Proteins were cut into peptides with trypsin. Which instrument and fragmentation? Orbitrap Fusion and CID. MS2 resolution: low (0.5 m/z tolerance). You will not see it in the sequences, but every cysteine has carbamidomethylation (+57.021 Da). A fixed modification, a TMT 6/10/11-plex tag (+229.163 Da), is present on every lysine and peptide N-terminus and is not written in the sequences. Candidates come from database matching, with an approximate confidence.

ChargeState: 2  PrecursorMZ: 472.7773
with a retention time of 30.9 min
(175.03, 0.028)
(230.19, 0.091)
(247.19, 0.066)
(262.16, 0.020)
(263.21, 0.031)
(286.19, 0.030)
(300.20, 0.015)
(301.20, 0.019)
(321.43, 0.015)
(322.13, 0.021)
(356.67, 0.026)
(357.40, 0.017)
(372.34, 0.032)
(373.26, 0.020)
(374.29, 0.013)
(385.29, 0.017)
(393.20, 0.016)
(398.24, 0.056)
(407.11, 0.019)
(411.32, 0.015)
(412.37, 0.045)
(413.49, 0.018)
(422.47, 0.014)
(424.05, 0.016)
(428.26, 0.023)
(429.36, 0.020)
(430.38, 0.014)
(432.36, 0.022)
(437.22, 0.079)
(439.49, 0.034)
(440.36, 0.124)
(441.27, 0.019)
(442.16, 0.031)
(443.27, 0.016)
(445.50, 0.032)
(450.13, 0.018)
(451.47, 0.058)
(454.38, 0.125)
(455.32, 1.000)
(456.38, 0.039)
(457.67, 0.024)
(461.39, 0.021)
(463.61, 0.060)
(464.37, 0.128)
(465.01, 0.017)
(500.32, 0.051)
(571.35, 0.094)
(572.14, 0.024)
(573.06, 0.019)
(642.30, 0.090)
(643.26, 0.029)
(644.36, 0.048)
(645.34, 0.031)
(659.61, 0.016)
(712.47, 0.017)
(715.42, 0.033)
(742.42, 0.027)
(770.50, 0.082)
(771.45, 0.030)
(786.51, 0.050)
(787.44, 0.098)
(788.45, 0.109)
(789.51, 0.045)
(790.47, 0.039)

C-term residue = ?
Arginine, i.e. R.

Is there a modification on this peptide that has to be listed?
No.

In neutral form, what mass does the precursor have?
From (m/z − 1.00728) × 2 we get 943.540 Da.

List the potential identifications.
AAQAAQR, 0.98

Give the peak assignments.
[(286.19, "y(2)-NH3"), (372.34, "b(2)"), (428.26, "y(4)-NH3"), (500.32, "b(3)"), (571.35, "b(4)"), (642.30, "b(5)"), (643.26, "b(5) M+1"), (644.36, "y(6)"), (742.42, "a(6)"), (770.50, "b(6)"), (771.45, "b(6) M+1")]

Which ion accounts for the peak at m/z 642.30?
m/z: 642.30 | Ion: b(5) | Description: the first 5 residues (AAQAA), charge 1+

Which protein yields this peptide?
ATP-dependent RNA helicase DHX58 (DHX58, Q96C10), residues 534 to 540; it is shared, with other genes numbering 1.

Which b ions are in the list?
b2, b3, b4, b5 and b6.